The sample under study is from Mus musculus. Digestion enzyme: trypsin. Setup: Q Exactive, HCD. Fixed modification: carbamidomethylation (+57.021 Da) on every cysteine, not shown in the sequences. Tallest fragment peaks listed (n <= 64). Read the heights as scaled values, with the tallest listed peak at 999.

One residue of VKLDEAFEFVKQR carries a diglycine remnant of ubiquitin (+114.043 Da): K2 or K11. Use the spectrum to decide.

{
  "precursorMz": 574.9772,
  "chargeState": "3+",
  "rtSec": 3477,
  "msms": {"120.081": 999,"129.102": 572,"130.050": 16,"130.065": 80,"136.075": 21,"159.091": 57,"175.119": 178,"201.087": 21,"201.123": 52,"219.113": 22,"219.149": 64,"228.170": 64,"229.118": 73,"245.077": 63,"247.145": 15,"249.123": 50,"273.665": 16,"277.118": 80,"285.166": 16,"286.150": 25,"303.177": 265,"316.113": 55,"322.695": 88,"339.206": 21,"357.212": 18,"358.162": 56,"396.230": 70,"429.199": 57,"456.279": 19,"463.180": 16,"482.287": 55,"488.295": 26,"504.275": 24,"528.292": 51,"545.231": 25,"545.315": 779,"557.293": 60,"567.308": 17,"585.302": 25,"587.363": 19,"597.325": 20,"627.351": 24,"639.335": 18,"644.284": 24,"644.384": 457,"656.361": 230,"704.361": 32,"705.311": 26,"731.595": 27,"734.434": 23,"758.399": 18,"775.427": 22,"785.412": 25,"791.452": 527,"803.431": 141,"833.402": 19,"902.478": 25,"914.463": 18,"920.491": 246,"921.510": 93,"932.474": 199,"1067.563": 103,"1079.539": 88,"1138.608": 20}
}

It is on K11, making the peptide VKLDEAFEFVK[GG]QR. There is a fit between y3 at 545.315, y4 at 644.384 and y5 at 791.452 and K11, and none between y3 at 545.315, y4 at 644.384 and y5 at 791.452 and K2.

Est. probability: 0.90
Could also be: KVLDEAFEFVK[GG]QR, 0.05
Ion assignments under the best match:
| m/z | ion |
|---|---|
| 120.08 | Imm-F |
| 175.12 | y1 |
| 201.09 | int(EA) |
| 201.12 | int(LD-CO) |
| 219.11 | int(AF) |
| 219.15 | int(FV-CO) |
| 228.17 | b2 |
| 229.12 | int(LD) |
| 245.08 | int(DE) |
| 247.15 | int(FV) |
| 249.12 | int(FE-CO) |
| 277.12 | int(FE) |
| 285.17 | y2-H2O |
| 286.15 | y2-NH3 |
| 303.18 | y2 |
| 316.11 | int(DEA) |
| 322.70 | y4^2 |
| 357.21 | int(KLD) |
| 358.16 | int(LDE) |
| 396.23 | y5^2 |
| 429.20 | int(LDEA) |
| 456.28 | b4 |
| 463.18 | int(DEAF) |
| 528.29 | y3-NH3 |
| 545.32 | y3 |
| 567.31 | b5-H2O |
| 627.35 | y4-NH3 |
| 639.34 | b6-NH3 |
| 644.38 | y4 |
| 656.36 | b6 |
| 785.41 | b7-H2O |
| 791.45 | y5 |
| 803.43 | b7 |
| 902.48 | y6-H2O |
| 914.46 | b8-H2O |
| 920.49 | y6 |
| 932.47 | b8 |
| 1067.56 | y7 |
| 1079.54 | b9 |
| 1138.61 | y8 |